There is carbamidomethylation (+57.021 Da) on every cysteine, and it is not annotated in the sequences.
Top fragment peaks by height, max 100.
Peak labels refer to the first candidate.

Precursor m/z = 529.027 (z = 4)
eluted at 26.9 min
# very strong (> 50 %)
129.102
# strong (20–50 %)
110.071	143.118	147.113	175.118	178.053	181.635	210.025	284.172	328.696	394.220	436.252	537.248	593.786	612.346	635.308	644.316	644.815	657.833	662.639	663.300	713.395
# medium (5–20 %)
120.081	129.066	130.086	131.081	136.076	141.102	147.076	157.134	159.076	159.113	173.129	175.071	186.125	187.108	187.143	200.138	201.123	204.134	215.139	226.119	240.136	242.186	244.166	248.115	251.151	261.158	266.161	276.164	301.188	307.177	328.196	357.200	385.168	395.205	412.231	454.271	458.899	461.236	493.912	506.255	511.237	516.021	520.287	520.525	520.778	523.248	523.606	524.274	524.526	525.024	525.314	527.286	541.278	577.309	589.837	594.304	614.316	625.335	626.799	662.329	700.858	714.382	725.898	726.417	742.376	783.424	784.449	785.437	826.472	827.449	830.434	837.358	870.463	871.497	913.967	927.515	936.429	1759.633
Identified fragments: 147.113 y1, 284.172 y2, 412.231 y3, 525.314 y4, 612.346 y5, 713.395 y6, 357.200 y6^2+, 826.472 y7, 276.164 y7^3+, 927.515 y8, 725.898 y13^2+, 783.424 y14^2+, 870.463 y16^2+, 913.967 y17^2+, 662.329 y19^3+, 200.138 b2, 461.236 b5, 663.300 b7, 837.358 b9, 936.429 b10, 537.248 b11^2+, 593.786 b12^2+, 644.316 b13^2+, 700.858 b14^2+, 129.102 y1-H2O, 130.086 y1-NH3, 266.161 y2-H2O, 394.220 y3-H2O, 395.205 y3-NH3, 635.308 b13-H2O^2+, 742.376 b15-H2O^2+, 524.526 p-H2O^4+, 110.071 imm. H, 644.815 b13^2+ iso1
Match: KASSSSDSSVHITLTSIQHK (secure)
Mods: none | Formula: C88H149N27O33 | Calculated monoisotopic mass: 2112.0811 Da | Cleavages seen: 18 of 19 | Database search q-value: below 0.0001 | Protein match: MICAL-like protein 2 (Micall2, Q3TN34) | Residues: 731-750 | Species: Mus musculus | Neutral mass: 2112.079 Da | Stretches of unproven order: none

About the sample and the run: Origin (species): Mus musculus. Sample details: material: keratinocytes; genotype: Cre-inducible TurboID-MAP3K1 transgenic. Digestion enzyme: trypsin. The fragmentation method was HCD, and the measurements were made on Orbitrap Eclipse.